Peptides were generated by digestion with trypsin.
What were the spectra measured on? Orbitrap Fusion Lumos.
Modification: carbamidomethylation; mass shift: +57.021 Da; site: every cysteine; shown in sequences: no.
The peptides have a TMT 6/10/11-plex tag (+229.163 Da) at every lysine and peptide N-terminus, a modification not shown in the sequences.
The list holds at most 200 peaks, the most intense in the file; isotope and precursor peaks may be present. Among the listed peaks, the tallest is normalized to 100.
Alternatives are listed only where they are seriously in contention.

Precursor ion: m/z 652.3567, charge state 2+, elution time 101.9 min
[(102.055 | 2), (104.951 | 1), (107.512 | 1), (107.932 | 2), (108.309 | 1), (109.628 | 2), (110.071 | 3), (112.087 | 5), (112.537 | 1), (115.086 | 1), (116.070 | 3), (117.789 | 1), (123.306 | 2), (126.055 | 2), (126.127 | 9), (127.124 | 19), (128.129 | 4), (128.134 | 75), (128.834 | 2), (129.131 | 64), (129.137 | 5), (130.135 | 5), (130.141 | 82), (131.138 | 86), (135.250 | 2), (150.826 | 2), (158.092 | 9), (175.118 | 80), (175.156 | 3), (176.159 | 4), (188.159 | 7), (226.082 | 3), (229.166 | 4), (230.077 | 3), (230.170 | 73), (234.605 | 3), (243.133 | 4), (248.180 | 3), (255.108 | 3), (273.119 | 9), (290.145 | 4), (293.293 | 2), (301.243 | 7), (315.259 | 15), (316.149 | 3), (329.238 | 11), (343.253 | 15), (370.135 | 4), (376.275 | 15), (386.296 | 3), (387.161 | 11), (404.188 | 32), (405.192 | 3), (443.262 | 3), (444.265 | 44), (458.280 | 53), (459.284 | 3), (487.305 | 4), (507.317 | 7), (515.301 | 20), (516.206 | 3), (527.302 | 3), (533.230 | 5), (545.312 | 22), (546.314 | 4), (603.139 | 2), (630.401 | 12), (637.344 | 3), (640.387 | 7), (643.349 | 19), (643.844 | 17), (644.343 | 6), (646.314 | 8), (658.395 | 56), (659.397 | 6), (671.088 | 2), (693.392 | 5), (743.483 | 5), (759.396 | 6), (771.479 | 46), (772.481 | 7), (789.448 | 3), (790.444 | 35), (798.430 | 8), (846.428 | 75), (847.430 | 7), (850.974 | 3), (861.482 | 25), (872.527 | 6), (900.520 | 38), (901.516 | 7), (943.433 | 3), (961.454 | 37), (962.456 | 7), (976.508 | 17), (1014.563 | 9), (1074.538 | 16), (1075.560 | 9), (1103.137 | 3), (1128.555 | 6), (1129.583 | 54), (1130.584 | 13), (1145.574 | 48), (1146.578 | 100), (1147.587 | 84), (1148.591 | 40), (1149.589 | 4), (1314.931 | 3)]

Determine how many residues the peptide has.
It contains 9 residues.

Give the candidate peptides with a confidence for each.
IDSLLENDR (confidence 99%)

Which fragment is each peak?
y1 = 175.118; y2 = 290.145; y3 = 404.188; y4 = 533.230; y5 = 646.314; y6 = 759.396; y7 = 846.428; y8 = 961.454; b1 = 343.253; b2 = 458.280; b3 = 545.312; b4 = 658.395; b5 = 771.479; b6 = 900.520; b7 = 1014.563; b8 = 1129.583; y1-NH3 = 158.092; y2-NH3 = 273.119; y3-NH3 = 387.161; y4-NH3 = 516.206; b3-H2O = 527.302; b4-H2O = 640.387; a1 = 315.259; a4 = 630.401; a5 = 743.483; a6 = 872.527; precursor-H2O²⁺ = 643.349; internal-ND = 230.077; internal-LE = 243.133; internal-DSL = 316.149; imm. E = 102.055; imm. R-NH3 = 112.087; tag ion = 230.170; reporter ion = 126.127; reporter ion = 127.124; reporter ion = 128.129; reporter ion = 128.134; reporter ion = 129.131; reporter ion = 129.137; reporter ion = 130.135; reporter ion = 130.141; reporter ion = 131.138; y3+i = 405.192; b2+i = 459.284; b3+i = 546.314; b4+i = 659.397; b5+i = 772.481; y7+i = 847.430; b6+i = 901.516; y8+i = 962.456; b8+i = 1130.584
Likely co-fragmented peptide: VDAPWMK, charge 2, m/z 652.88; its peaks: y1 = 376.275; b2 = 444.265; y2 = 507.317; b3 = 515.301; y3 = 693.392; y4 = 790.444; b5 = 798.430; y5 = 861.482; y6 = 976.508